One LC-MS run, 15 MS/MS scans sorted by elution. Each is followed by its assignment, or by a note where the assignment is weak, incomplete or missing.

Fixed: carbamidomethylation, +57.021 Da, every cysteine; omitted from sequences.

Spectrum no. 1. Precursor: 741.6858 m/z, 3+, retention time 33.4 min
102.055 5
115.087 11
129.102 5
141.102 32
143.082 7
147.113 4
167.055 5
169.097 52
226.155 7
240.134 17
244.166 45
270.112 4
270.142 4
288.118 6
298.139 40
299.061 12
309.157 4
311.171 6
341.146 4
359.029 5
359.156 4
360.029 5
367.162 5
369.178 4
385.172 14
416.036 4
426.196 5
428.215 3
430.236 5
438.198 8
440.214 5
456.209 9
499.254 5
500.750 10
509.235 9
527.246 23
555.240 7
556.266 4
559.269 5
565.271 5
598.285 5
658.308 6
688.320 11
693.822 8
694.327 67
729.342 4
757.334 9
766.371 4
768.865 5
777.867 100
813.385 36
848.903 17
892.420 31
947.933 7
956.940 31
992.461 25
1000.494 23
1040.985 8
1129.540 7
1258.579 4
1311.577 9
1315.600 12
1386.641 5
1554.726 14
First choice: AAPAESAAPAAGEEPSKEEGEPK (99%)
PTMs: none
Formula: C93H147N25O38
Error: +0.8 ppm
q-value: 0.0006
Organism: Homo sapiens
Assignments:
- 102.055: imm E
- 115.087: a2
- 129.102: y1-H2O
- 141.102: int. AP-CO
- 143.082: b2
- 147.113: y1
- 169.097: int. AP
- 226.155: y2-H2O
- 240.134: b3
- 244.166: y2
- 288.118: int. AES
- 298.139: int. PAE
- 311.171: b4
- 359.156: int. AESA
- 369.178: int. APAE
- 385.172: int. PAES
- 426.196: int. PAAGE
- 440.214: b5
- 456.209: int. PAESA
- 499.254: a6
- 500.750: y9(2+)
- 509.235: b6-H2O
- 527.246: b6
- 555.240: int. PAAGEE
- 556.266: y10-H2O(2+)
- 559.269: y5
- 565.271: y10(2+)
- 598.285: b7
- 658.308: y12(2+)
- 688.320: y6
- 693.822: y13(2+)
- 694.327: y21(3+)
- 729.342: y14(2+)
- 766.371: b9
- 768.865: y15-H2O(2+)
- 777.867: y15(2+)
- 813.385: y16(2+)
- 848.903: y17(2+)
- 892.420: y18(2+)
- 947.933: y19-H2O(2+)
- 956.940: y19(2+)
- 992.461: y20(2+)
- 1000.494: y9
- 1040.985: y21(2+)
- 1129.540: y10
- 1258.579: y11
- 1315.600: y12
- 1386.641: y13
- 1554.726: y15

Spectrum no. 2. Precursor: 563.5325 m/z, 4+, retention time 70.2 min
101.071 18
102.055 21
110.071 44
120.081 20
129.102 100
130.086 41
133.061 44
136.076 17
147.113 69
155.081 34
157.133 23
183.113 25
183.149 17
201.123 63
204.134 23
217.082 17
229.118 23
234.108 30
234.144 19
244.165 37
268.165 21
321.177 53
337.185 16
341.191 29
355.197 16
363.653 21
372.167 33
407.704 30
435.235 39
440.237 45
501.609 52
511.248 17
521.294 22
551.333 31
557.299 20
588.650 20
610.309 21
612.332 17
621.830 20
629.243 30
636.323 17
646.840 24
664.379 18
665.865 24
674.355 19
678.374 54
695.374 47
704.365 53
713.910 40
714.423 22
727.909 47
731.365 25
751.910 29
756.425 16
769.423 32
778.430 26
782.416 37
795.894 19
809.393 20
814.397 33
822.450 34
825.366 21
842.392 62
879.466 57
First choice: QGGRCSPVPGLSSSPSGSPLHGK picked at isotope +2 (90%)
PTMs: only the fixed ones
Formula: C93H153N31O32S
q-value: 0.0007
Organism: Homo sapiens
Assignments:
- 101.071: a1
- 110.071: imm H
- 129.102: y1-H2O
- 130.086: y1-NH3
- 147.113: y1
- 204.134: y2
- 268.165: int. PGL
- 341.191: y3
- 355.197: int. PGLS
- 363.653: b7-NH3(2+)
- 372.167: b7(2+)
- 435.235: int. SPLH
- 440.237: y9(2+)
- 551.333: y5
- 629.243: b6-NH3
- 646.840: y14-H2O(2+)
- 704.365: y15(2+)
- 782.416: y8
- 814.397: a8
- 825.366: b8-NH3
- 842.392: b8
- 879.466: y9

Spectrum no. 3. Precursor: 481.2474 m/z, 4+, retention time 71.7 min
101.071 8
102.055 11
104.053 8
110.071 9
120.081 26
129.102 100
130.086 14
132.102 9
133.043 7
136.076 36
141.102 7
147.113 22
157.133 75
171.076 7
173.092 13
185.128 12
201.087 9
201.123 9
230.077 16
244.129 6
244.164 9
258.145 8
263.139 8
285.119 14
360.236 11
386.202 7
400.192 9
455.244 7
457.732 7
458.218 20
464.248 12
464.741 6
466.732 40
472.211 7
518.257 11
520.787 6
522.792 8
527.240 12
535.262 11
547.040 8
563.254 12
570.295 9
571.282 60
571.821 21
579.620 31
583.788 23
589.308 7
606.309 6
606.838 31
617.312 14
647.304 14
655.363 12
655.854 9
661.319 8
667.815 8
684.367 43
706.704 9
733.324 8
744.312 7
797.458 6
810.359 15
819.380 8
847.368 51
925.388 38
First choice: ALAREVDLKDYEDQQK picked at isotope +1 (99%)
PTMs: none
Formula: C82H133N23O30
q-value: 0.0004
Organism: Homo sapiens
Assignments:
- 101.071: imm Q
- 102.055: imm E
- 129.102: y1-H2O
- 130.086: y1-NH3
- 136.076: imm Y
- 147.113: y1
- 157.133: a2
- 185.128: b2
- 258.145: y2-NH3
- 386.202: y3-NH3
- 518.257: y4
- 527.240: y8(2+)
- 579.620: y14(3+)
- 583.788: y9(2+)
- 617.312: y15(3+)
- 647.304: y5
- 810.359: y6
- 925.388: y7

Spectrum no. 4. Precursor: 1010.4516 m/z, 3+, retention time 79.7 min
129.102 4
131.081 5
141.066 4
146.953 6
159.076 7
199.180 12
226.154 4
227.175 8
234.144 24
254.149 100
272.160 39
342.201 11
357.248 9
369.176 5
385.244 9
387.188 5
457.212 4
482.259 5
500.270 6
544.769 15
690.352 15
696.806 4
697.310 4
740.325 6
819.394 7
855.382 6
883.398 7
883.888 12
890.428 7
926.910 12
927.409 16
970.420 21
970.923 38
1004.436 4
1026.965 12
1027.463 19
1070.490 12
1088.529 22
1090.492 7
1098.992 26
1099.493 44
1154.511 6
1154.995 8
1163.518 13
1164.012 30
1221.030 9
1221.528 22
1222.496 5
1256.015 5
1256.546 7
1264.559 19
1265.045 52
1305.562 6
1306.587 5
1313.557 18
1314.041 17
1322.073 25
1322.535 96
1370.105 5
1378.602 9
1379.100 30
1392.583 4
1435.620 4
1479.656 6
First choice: GTLLDSDEGSLSSGTQSSGCPTAEGRQDSK picked at isotope +2 (98%)
PTMs: only the fixed ones
Formula: C118H195N37O54S
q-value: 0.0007
Organism: Homo sapiens
Assignments:
- 129.102: y1-H2O
- 131.081: a2
- 141.066: b2-H2O
- 159.076: b2
- 199.180: int. LL-CO
- 227.175: int. LL
- 234.144: y2
- 254.149: b3-H2O
- 272.160: b3
- 342.201: int. LLD
- 357.248: a4
- 385.244: b4
- 387.188: int. EGSL
- 457.212: int. GRQD
- 482.259: b5-H2O
- 500.270: b5
- 544.769: y10(2+)
- 690.352: y6
- 696.806: y13(2+)
- 697.310: y13(2+) isotope
- 740.325: y14(2+)
- 819.394: y7
- 883.398: y17(2+)
- 890.428: y8
- 926.910: y18(2+)
- 927.409: y18(2+) isotope
- 970.420: y19(2+)
- 970.923: y19(2+) isotope
- 1026.965: y20(2+)
- 1027.463: y20(2+) isotope
- 1070.490: y21(2+)
- 1088.529: b11
- 1090.492: y22-NH3(2+)
- 1098.992: y22(2+)
- 1099.493: y22(2+) isotope
- 1154.511: y23-H2O(2+)
- 1154.995: y23-NH3(2+)
- 1163.518: y23(2+)
- 1164.012: y23(2+) isotope
- 1221.030: y24(2+)
- 1221.528: y24(2+) isotope
- 1256.015: y25-NH3(2+)
- 1264.559: y25(2+)
- 1305.562: y12
- 1313.557: y26-NH3(2+)
- 1322.073: y26(2+)
- 1370.105: y27-NH3(2+)
- 1378.602: y27(2+)
- 1379.100: y27(2+) isotope
- 1479.656: y14

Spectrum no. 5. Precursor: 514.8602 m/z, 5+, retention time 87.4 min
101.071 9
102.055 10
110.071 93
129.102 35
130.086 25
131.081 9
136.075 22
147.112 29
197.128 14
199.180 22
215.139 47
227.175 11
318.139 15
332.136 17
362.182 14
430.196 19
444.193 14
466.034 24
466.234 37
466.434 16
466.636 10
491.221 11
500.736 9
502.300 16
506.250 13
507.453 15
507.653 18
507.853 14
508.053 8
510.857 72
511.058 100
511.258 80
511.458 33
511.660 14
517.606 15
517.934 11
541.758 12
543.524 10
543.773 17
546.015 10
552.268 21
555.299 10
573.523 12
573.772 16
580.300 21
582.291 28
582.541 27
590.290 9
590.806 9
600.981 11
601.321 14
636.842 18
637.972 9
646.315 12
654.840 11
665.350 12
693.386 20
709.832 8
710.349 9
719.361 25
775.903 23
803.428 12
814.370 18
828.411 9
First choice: ELHEVCHLLEQERQQHNQLK picked at isotope +2 (90%)
PTMs: only the fixed ones
Formula: C108H174N36O35S
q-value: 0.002
Organism: Homo sapiens
Assignments:
- 101.071: imm Q
- 102.055: a1
- 110.071: imm H
- 129.102: y1-H2O
- 130.086: y1-NH3
- 147.112: y1
- 199.180: int. LL-CO
- 215.139: a2
- 227.175: int. LL
- 362.182: b3-H2O
- 444.193: b7-H2O(2+)
- 466.034: y18(5+)
- 466.234: y18(5+) isotope
- 466.434: y18(5+) 2nd isotope
- 466.636: y18(5+) 3rd isotope
- 491.221: b4-H2O
- 500.736: b8-H2O(2+)
- 502.300: y4
- 510.857: precursor-H2O(5+)
- 511.058: precursor-NH3(5+)
- 511.258: precursor-NH3(5+) isotope
- 511.458: precursor-NH3(5+) 2nd isotope
- 511.660: precursor-NH3(5+) 3rd isotope
- 517.606: y12(3+)
- 555.299: y13(3+)
- 590.290: b5-H2O
- 590.806: y9(2+)
- 600.981: y14(3+)
- 601.321: y14(3+) isotope
- 654.840: y10(2+)
- 719.361: y11(2+)
- 775.903: y12(2+)

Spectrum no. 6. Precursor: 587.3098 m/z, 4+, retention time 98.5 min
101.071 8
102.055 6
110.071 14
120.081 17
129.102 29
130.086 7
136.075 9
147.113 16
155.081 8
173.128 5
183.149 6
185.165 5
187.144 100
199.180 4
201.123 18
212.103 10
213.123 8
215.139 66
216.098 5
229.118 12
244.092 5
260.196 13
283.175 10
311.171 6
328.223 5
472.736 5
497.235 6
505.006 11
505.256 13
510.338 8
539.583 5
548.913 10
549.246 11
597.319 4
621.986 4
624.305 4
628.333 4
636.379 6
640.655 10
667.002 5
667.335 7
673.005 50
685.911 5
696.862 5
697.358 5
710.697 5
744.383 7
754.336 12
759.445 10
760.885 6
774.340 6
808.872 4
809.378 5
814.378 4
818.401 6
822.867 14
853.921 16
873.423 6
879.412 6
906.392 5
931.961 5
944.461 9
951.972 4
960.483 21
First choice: TILPGGVADQHGRLCSGDHILK picked at isotope +2 (99%)
PTMs: only the fixed ones
Formula: C100H166N32O31S
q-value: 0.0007
Organism: Homo sapiens
Assignments:
- 101.071: imm Q
- 110.071: imm H
- 129.102: y1-H2O
- 130.086: y1-NH3
- 147.113: y1
- 155.081: int. PG
- 187.144: y3(2+)
- 212.103: int. PGG
- 215.139: b2
- 216.098: int. DQ-CO
- 244.092: int. DQ
- 260.196: y2
- 311.171: int. PGGV
- 328.223: b3
- 497.235: int. PGGVAD
- 505.006: y19(4+)
- 505.256: y19(4+) isotope
- 510.338: y4
- 628.333: y11(2+)
- 640.655: y18(3+)
- 673.005: y19(3+)
- 696.862: y12(2+)
- 697.358: y12(2+) isotope
- 710.697: y20(3+)
- 760.885: y13(2+)
- 818.401: y14(2+)
- 853.921: y15(2+)
- 931.961: y17(2+)
- 951.972: y18-NH3(2+)
- 960.483: y18(2+)

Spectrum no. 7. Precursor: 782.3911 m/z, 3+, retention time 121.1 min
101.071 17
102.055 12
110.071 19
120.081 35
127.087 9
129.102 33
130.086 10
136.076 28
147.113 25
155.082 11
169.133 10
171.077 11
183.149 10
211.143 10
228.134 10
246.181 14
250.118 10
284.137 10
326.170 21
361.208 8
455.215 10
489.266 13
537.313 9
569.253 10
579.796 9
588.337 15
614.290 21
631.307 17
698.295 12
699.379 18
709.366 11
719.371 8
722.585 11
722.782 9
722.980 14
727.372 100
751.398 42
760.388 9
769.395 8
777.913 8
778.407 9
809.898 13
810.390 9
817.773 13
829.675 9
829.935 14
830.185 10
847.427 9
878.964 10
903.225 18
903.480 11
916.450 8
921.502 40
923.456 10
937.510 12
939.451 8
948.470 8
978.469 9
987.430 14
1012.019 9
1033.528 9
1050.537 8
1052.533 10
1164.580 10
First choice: EERQAIPLDENEGIYVQDVK (99%)
PTMs: none
Formula: C101H161N27O37
Error: -1.4 ppm
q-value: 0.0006
Organism: Homo sapiens
Assignments:
- 101.071: imm Q
- 102.055: a1
- 129.102: y1-H2O
- 130.086: y1-NH3
- 136.076: imm Y
- 147.113: y1
- 183.149: int. IP-CO
- 211.143: int. IP
- 228.134: int. VQ
- 246.181: y2
- 326.170: int. PLD
- 361.208: y3
- 455.215: int. PLDE
- 489.266: y4
- 569.253: int. PLDEN
- 588.337: y5
- 614.290: b5
- 698.295: int. PLDENE
- 699.379: a6
- 709.366: b6-H2O
- 727.372: b6
- 751.398: y6
- 809.898: y14(2+)
- 921.502: y8
- 937.510: b8
- 1033.528: y9-NH3
- 1050.537: y9
- 1052.533: b9
- 1164.580: y10

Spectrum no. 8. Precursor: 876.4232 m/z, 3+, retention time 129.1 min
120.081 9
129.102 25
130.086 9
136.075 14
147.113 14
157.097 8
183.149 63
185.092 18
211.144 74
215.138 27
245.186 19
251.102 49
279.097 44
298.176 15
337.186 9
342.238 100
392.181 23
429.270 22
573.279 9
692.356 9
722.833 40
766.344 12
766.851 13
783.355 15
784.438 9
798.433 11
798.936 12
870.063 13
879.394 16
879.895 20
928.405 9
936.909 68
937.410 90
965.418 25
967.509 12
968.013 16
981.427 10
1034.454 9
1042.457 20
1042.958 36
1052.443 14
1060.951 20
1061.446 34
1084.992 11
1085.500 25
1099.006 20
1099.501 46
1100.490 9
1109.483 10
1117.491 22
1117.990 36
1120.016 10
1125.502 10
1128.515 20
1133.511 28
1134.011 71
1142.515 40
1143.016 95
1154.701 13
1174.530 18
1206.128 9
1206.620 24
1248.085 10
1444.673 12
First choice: GQRRAGMATESPSDSPEDGPGLSPLL picked at isotope +2 (90%)
PTMs: none
Formula: C108H177N33O41S
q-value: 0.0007
Organism: Homo sapiens
Assignments:
- 245.186: y2
- 298.176: int. LSP
- 342.238: y3
- 429.270: y4
- 573.279: b11(2+)
- 722.833: b14(2+)
- 766.344: b15(2+)
- 766.851: b15(2+) isotope
- 879.394: b17(2+)
- 879.895: b17(2+) isotope
- 928.405: b18-NH3(2+)
- 936.909: b18(2+)
- 937.410: b18(2+) isotope
- 965.418: b19(2+)
- 1042.457: b21(2+)
- 1042.958: b21(2+) isotope
- 1099.006: b22(2+)
- 1099.501: b22(2+) isotope
- 1128.515: b11-NH3
- 1133.511: b23-H2O(2+)
- 1134.011: b23-NH3(2+)
- 1142.515: b23(2+)
- 1143.016: b23(2+) isotope

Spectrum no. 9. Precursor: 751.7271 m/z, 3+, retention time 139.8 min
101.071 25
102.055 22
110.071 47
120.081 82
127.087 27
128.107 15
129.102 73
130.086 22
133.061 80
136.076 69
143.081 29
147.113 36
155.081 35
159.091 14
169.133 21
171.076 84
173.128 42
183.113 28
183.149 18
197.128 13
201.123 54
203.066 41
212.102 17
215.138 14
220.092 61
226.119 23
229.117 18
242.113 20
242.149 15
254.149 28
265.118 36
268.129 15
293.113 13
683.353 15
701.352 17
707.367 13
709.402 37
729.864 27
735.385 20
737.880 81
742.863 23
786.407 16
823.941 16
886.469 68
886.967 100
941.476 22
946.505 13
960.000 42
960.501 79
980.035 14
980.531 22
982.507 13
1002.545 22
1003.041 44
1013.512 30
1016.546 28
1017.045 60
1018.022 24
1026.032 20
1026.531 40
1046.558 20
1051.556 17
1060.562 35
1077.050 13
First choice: VTAVDVSTNRSVRASIDFLSN picked at isotope +2 (80%); or VTAVDVSTN(deam)RSVRASIDFLSN picked at isotope +1 (10%)
Organism: Homo sapiens
Assignments (first sequence):
- 120.081: imm F
- 133.061: y1
- 173.128: a2
- 183.113: b2-H2O
- 201.123: b2
- 203.066: y2-NH3
- 220.092: y2
- 254.149: b3-H2O
- 886.469: b17(2+)
- 886.967: b17(2+) isotope
- 960.000: b18(2+)
- 960.501: b18(2+) isotope
- 1016.546: b19(2+)
- 1017.045: b19(2+) isotope
- 1026.032: y19(2+)
- 1026.531: b10-NH3
- 1051.556: b20-NH3(2+)

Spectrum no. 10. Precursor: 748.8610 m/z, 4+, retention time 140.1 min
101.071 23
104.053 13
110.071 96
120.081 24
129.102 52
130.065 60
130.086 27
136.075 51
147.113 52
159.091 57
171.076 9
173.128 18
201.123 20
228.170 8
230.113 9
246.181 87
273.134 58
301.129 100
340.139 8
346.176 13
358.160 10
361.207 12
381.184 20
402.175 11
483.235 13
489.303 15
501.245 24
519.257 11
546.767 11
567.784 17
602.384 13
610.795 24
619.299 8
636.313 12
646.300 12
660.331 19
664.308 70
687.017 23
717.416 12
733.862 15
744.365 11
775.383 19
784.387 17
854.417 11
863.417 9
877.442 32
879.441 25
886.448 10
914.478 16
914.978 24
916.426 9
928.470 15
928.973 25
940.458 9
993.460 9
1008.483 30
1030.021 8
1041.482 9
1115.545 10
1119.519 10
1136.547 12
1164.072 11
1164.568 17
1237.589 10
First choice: HYTVYPPPHQVFTWTQMCDIKDVK picked at isotope +2 (99%)
PTMs: only the fixed ones
Formula: C138H200N34O37S2
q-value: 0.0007
Organism: Homo sapiens
Assignments:
- 101.071: imm Q
- 104.053: imm M
- 110.071: imm H
- 120.081: imm F
- 129.102: y1-H2O
- 130.086: y1-NH3
- 136.075: imm Y
- 147.113: y1
- 159.091: imm W
- 173.128: int. TV-CO
- 201.123: int. TV
- 228.170: y2-H2O
- 230.113: int. TQ
- 246.181: y2
- 273.134: a2
- 301.129: b2
- 361.207: y3
- 381.184: b6(2+)
- 402.175: b3
- 483.235: b4-H2O
- 489.303: y4
- 501.245: b4
- 546.767: b9(2+)
- 602.384: y5
- 610.795: b10(2+)
- 619.299: y10(2+)
- 636.313: a5
- 646.300: b5-H2O
- 660.331: b11(2+)
- 664.308: b5
- 717.416: y6
- 733.862: b12(2+)
- 775.383: b13-H2O(2+)
- 784.387: b13(2+)
- 877.442: y7
- 1008.483: y8
- 1115.545: y18(2+)
- 1119.519: y9-NH3
- 1136.547: y9
- 1164.072: y19(2+)
- 1164.568: y19(2+) isotope
- 1237.589: y10

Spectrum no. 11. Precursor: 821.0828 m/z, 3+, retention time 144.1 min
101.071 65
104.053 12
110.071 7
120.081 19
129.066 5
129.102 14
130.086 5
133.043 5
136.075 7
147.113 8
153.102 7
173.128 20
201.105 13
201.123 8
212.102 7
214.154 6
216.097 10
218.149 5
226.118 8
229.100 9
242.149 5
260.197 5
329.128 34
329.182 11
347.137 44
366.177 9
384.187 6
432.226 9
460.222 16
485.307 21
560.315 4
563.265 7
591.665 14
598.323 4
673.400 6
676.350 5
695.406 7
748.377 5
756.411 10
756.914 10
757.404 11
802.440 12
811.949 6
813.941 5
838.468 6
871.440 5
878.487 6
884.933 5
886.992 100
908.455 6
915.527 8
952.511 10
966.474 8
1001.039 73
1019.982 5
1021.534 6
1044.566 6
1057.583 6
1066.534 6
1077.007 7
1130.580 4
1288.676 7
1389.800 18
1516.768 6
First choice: SIQSLHNQICSFEIEIERQK picked at isotope +2 (98%)
PTMs: only the fixed ones
Formula: C105H171N31O35S
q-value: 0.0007
Organism: Homo sapiens
Assignments:
- 101.071: imm Q
- 110.071: imm H
- 120.081: imm F
- 129.102: y1-H2O
- 130.086: y1-NH3
- 133.043: imm C(cam)
- 147.113: y1
- 173.128: a2
- 201.123: b2
- 329.182: b3
- 560.315: y4
- 673.400: y5
- 802.440: y6
- 908.455: b8
- 915.527: y7
- 1021.534: b9
- 1044.566: y8

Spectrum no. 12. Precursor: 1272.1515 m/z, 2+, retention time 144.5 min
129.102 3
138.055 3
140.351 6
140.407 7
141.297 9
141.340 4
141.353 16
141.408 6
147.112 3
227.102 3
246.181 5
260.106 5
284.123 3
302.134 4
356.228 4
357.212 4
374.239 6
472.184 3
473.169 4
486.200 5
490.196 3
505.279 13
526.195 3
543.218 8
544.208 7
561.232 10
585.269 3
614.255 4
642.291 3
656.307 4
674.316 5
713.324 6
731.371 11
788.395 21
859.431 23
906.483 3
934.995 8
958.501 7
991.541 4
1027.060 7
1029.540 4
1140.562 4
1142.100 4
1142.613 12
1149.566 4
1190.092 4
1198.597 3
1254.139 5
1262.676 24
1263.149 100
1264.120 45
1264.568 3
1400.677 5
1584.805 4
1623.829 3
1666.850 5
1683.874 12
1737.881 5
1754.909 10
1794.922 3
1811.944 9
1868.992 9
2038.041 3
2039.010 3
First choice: QMTEAIGPSTIRDLAVAGPEMQVK picked at isotope +1 (99%)
PTMs: none
Formula: C108H184N30O36S2
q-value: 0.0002
Organism: Homo sapiens
Assignments:
- 129.102: y1-H2O
- 147.112: y1
- 227.102: int. PE
- 246.181: y2
- 260.106: b2
- 284.123: int. GPE
- 302.134: int. TEA
- 356.228: y3-H2O
- 357.212: y3-NH3
- 374.239: y3
- 472.184: b4-H2O
- 473.169: b4-NH3
- 486.200: int. PEMQ
- 490.196: b4
- 505.279: y4
- 543.218: b5-H2O
- 544.208: b5-NH3
- 561.232: b5
- 585.269: int. PEMQV
- 656.307: b6-H2O
- 674.316: b6
- 713.324: b7-H2O
- 731.371: y6
- 788.395: y7
- 859.431: y8
- 934.995: y18(2+)
- 958.501: y9
- 991.541: y19(2+)
- 1027.060: y20(2+)
- 1029.540: y10
- 1140.562: b22-NH3(2+)
- 1142.100: y22(2+)
- 1142.613: y11
- 1190.092: b23-NH3(2+)
- 1198.597: b23(2+)
- 1263.149: precursor-NH3(2+)
- 1400.677: b13
- 1584.805: b15
- 1666.850: b16-NH3
- 1683.874: b16
- 1737.881: b17-NH3
- 1754.909: b17
- 1811.944: b18
- 1868.992: y18
- 2038.041: b20

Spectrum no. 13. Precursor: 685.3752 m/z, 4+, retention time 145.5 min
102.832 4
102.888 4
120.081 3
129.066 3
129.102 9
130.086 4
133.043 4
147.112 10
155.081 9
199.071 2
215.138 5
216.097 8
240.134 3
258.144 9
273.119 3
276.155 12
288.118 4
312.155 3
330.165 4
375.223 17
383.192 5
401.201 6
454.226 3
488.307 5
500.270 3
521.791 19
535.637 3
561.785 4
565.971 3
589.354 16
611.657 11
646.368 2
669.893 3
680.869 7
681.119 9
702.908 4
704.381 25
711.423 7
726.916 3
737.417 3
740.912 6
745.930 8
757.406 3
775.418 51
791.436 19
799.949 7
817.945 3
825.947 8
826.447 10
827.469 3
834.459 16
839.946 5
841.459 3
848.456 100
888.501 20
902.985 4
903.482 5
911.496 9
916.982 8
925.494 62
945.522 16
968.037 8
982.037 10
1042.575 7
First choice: TNGITPRRWLLLCNPGLADTIVEK picked at isotope +1 (99%)
PTMs: only the fixed ones
Formula: C121H201N35O35S
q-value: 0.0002
Organism: Homo sapiens
Assignments:
- 129.102: y1-H2O
- 130.086: y1-NH3
- 133.043: imm C(cam)
- 147.112: y1
- 155.081: int. PG
- 199.071: b2-NH3
- 215.138: int. IT
- 216.097: b2
- 258.144: y2-H2O
- 273.119: b3
- 276.155: y2
- 288.118: int. ADT
- 312.155: int. DTI-H2O
- 330.165: int. DTI
- 375.223: y3
- 401.201: int. LADT
- 454.226: int. PGLAD
- 488.307: y4
- 521.791: y10(2+)
- 565.971: b14(3+)
- 589.354: y5
- 646.368: b11-NH3(2+)
- 680.869: precursor-NH3(4+)
- 681.119: precursor-NH3(4+) isotope
- 702.908: b12-NH3(2+)
- 704.381: y6
- 711.423: b12(2+)
- 757.406: y7-H2O
- 775.418: y7
- 791.436: b13(2+)
- 839.946: b14-NH3(2+)
- 841.459: y22(3+)
- 848.456: b14(2+)
- 888.501: y8
- 916.982: b16-NH3(2+)
- 925.494: b16(2+)
- 945.522: y9
- 982.037: b17(2+)
- 1042.575: y10

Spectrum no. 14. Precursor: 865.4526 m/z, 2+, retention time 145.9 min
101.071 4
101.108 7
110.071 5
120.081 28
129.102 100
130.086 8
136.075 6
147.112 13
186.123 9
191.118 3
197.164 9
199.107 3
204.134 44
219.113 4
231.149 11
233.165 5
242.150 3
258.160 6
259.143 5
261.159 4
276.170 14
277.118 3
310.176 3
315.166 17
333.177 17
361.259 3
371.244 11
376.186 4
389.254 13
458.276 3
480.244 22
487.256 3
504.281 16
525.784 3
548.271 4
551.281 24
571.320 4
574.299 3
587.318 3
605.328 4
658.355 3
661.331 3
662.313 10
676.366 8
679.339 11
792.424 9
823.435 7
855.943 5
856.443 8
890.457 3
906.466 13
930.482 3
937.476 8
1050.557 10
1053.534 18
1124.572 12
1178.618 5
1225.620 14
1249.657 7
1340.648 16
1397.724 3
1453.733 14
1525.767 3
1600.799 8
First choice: KFLDTAFNLQAFEGK picked at isotope +1 (99%)
PTMs: none
Formula: C81H121N19O23
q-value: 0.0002
Organism: Homo sapiens
Assignments:
- 101.071: imm Q
- 101.108: a1
- 120.081: imm F
- 129.102: y1-H2O
- 130.086: y1-NH3
- 147.112: y1
- 186.123: y2-H2O
- 191.118: int. AF-CO
- 204.134: y2
- 219.113: int. AF
- 233.165: int. FL-CO
- 242.150: int. LQ
- 258.160: b2-H2O
- 259.143: b2-NH3
- 261.159: int. FL
- 276.170: b2
- 277.118: int. FE
- 315.166: y3-H2O
- 333.177: y3
- 361.259: a3
- 371.244: b3-H2O
- 376.186: int. FLD
- 389.254: b3
- 480.244: y4
- 487.256: b4-NH3
- 504.281: b4
- 525.784: b9(2+)
- 551.281: y5
- 587.318: b5-H2O
- 605.328: b5
- 658.355: b6-H2O
- 661.331: y6-H2O
- 662.313: y6-NH3
- 676.366: b6
- 679.339: y6
- 792.424: y7
- 823.435: b7
- 855.943: precursor-H2O(2+)
- 856.443: precursor-NH3(2+)
- 906.466: y8
- 937.476: b8
- 1050.557: b9
- 1053.534: y9
- 1124.572: y10
- 1178.618: b10
- 1225.620: y11
- 1249.657: b11
- 1340.648: y12
- 1453.733: y13
- 1525.767: b13
- 1600.799: y14

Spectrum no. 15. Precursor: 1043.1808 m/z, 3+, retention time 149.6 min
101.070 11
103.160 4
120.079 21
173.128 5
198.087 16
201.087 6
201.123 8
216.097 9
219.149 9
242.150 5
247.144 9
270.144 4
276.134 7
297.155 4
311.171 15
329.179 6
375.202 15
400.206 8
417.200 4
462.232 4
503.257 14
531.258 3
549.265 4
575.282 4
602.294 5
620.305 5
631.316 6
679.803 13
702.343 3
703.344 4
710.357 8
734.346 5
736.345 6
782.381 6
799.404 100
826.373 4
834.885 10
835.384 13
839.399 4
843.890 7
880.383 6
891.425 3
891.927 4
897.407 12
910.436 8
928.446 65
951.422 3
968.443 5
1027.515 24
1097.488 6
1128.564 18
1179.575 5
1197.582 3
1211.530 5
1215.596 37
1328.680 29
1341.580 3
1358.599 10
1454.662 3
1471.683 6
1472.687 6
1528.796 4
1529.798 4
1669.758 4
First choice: VFQSSANYAENFIQSIISTVEPAQRQEA (99%)
PTMs: none
Formula: C137H211N37O47
Error: -1.7 ppm
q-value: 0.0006
Organism: Homo sapiens
Assignments:
- 101.070: imm Q
- 120.079: imm F
- 173.128: int. SI-CO
- 198.087: int. QS-H2O
- 201.087: y2-H2O
- 201.123: int. SI
- 216.097: int. QS
- 219.149: a2
- 242.150: int. IQ
- 247.144: b2
- 276.134: int. FQ
- 297.155: int. PAQ
- 311.171: int. IQS-H2O
- 329.179: int. IQS
- 375.202: b3
- 400.206: y7(2+)
- 417.200: int. STVE
- 462.232: b4
- 503.257: y4
- 531.258: b5-H2O
- 549.265: b5
- 602.294: b6-H2O
- 620.305: b6
- 631.316: y5
- 710.357: int. PAQRQE
- 734.346: b7
- 782.381: y7-NH3
- 799.404: y7
- 880.383: b8-NH3
- 897.407: b8
- 910.436: y8-H2O
- 928.446: y8
- 951.422: b9-NH3
- 968.443: b9
- 1027.515: y9
- 1097.488: b10
- 1128.564: y10
- 1211.530: b11
- 1215.596: y11
- 1328.680: y12
- 1341.580: b12-NH3
- 1358.599: b12
- 1454.662: b13-NH3
- 1471.683: b13
- 1472.687: b13 isotope
- 1528.796: y14
- 1529.798: y14 isotope
- 1669.758: b15-NH3

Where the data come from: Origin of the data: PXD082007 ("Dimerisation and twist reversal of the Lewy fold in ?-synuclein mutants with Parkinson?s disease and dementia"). The biological source of the sample is Homo sapiens. Sample details: material: brain; extract: sarkosyl-insoluble fraction; method: label-free LC-MS/MS, Q Exactive Plus. The enzyme used for digestion was trypsin. Fragment ions were generated by HCD.